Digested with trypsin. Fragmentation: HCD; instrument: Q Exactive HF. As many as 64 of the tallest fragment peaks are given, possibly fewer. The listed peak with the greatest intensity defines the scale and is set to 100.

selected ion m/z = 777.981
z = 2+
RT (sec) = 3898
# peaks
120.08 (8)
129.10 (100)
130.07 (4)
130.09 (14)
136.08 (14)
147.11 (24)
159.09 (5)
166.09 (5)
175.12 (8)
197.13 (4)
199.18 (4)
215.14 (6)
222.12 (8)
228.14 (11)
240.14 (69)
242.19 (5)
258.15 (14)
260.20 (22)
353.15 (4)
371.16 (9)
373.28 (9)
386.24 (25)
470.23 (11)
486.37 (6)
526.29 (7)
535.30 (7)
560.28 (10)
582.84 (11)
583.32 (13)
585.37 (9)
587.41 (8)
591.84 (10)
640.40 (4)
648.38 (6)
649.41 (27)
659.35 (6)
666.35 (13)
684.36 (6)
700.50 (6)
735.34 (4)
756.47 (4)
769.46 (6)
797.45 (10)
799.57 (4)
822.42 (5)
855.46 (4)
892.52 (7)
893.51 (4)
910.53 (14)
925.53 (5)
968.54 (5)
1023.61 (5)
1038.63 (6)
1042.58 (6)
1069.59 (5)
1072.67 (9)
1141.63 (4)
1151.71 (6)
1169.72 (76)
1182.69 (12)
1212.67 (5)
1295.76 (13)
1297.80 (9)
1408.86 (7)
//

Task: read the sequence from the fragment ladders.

From precursor m/z 777.981 and charge 2+, the neutral mass comes to 1553.947 Da.

In the y series, reading runs from the C-terminus and begins at water plus a proton (19.018):
y1 147.11: +128.09 = K
y2 260.20: +113.09 = L/I
y3 373.28: +113.08 = L/I
y4 486.37: +113.09 = L/I
y5 587.41: +101.04 = T
y6 700.50: +113.09 = L/I
y7 799.57: +99.07 = V
y? 1072.67: +273.10 = a gap that may be S + W (this step gives no order)
y? 1169.72: +97.05 = P
Delta (MH+ - last y): 385.23 = residues not identified by this step

For the b series, read from the N-terminus and start from a proton (1.007):
b2 258.15: +257.14 = a gap that may be E + K, or R + T (this step gives no order)
b3 386.24: +128.09 = K
b? 855.46: +469.22 = residues not identified by this step
b? 968.54: +113.08 = L/I
b? 1069.59: +101.05 = T
b? 1182.69: +113.10 = L/I
b? 1295.76: +113.07 = L/I
b? 1408.86: +113.10 = L/I
Last b ion to MH+ minus water: 128.08 = K

Together the steps give (257.14 Da)KP(273.10 Da)VLTLLLK, with each open stretch written as its mass. Each L may be isoleucine.

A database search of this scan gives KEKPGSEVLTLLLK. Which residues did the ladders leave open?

KE accounts for the 257.14 gap (calc. 257.138).
GSE accounts for the 273.10 gap (calc. 273.096).
The whole peptide comes to 1553.939 Da, against 1553.947 measured.

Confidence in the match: 99%
Interpreted peaks: 129.10 [y1-H2O], 130.09 [y1-NH3], 147.11 [y1], 197.13 [internal LT-H2O], 215.14 [internal LT], 240.14 [b2-H2O], 242.19 [y2-H2O], 258.15 [b2], 260.20 [y2], 371.16 [internal PGSE], 373.28 [y3], 386.24 [b3], 470.23 [internal PGSEV], 486.37 [y4], 526.29 [b10-H2O++], 535.30 [b10++], 582.84 [b11-H2O++], 583.32 [internal PGSEVL], 585.37 [y11++], 587.41 [y5], 591.84 [b11++], 640.40 [y12-H2O++], 648.38 [b12++], 649.41 [y12++], 700.50 [y6], 769.46 [precursor-NH3++], 799.57 [y7], 855.46 [b8], 968.54 [b9], 1069.59 [b10], 1072.67 [y10], 1151.71 [y11-H2O], 1169.72 [y11], 1182.69 [b11], 1295.76 [b12], 1408.86 [b13]